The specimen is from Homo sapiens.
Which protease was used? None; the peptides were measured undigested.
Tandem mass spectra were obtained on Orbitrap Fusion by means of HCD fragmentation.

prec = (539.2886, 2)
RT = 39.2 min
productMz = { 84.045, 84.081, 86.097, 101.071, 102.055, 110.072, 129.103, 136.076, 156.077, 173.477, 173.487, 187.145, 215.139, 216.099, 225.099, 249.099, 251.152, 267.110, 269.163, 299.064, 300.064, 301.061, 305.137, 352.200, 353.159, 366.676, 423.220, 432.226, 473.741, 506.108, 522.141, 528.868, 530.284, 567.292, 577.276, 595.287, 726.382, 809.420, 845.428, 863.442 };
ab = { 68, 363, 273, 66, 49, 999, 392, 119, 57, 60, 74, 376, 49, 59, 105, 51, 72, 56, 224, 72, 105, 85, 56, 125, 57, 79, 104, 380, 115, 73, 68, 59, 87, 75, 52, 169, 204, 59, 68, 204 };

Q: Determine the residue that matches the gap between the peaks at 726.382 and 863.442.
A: The observed gap, 137.060, agrees with the residue mass of histidine (H), 137.059.

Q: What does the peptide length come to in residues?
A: The peptide has 9 residues.

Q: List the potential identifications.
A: TIHSQLEHL, 99%

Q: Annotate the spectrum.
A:
269.163	y2
726.382	y6
863.442	y7
432.226	y7++
215.139	b2
352.200	b3
567.292	b5
809.420	b7
473.741	b8++
251.152	y2-H2O
845.428	y7-H2O
423.220	y7-H2O++
187.145	a2
530.284	prec-H2O++
216.099	int SQ
225.099	int HS
249.099	int EH-H2O
267.110	int EH
353.159	int HSQ
84.045	immonium E-H2O
86.097	immonium L/I
101.071	immonium Q
102.055	immonium E
110.072	immonium H

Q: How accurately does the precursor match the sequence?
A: The deviation from the calculated m/z of 539.2880 is +1.1 ppm.

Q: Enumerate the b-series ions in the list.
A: b2, b3, b5, b7 and b8.

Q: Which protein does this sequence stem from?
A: Splicing factor 3B subunit 5 (SF3B5, Q9BWJ5), residues 6 to 14.